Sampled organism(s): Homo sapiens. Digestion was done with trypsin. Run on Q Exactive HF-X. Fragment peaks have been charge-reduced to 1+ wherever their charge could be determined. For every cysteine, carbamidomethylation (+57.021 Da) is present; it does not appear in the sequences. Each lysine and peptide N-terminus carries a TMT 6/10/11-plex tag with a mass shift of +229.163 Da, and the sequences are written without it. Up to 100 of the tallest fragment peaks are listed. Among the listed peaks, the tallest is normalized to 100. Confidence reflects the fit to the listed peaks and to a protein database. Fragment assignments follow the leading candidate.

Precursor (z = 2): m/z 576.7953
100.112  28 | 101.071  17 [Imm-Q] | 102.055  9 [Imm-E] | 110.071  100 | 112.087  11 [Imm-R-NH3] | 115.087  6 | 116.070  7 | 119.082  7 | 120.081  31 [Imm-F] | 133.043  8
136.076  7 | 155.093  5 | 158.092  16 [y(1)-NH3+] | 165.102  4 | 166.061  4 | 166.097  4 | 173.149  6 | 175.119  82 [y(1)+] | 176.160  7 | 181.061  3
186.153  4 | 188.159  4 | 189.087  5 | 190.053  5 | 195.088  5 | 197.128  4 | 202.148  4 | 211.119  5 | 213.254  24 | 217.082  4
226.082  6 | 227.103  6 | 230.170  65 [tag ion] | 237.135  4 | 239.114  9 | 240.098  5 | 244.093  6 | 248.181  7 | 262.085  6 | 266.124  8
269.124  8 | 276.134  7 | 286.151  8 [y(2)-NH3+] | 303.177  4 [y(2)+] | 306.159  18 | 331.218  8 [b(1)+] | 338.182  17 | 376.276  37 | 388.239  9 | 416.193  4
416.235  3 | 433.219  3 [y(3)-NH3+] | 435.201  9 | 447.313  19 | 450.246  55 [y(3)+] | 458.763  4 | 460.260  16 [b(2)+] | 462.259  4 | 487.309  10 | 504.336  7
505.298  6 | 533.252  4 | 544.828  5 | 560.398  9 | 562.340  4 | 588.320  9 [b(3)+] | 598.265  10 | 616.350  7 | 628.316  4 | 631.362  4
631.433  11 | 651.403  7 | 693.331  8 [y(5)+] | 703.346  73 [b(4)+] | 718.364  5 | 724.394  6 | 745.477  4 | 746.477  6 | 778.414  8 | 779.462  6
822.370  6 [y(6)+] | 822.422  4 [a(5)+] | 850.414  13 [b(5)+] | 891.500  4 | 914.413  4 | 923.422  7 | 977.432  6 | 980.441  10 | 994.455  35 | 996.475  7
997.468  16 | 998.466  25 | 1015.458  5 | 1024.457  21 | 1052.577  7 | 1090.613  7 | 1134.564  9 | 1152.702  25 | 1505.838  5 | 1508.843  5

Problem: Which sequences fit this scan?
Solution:
1. TEQDFQR (95%)

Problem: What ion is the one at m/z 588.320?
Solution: The signal at m/z 588.320 is annotated b(3)+: the first 3 residues (TEQ), charge 1+.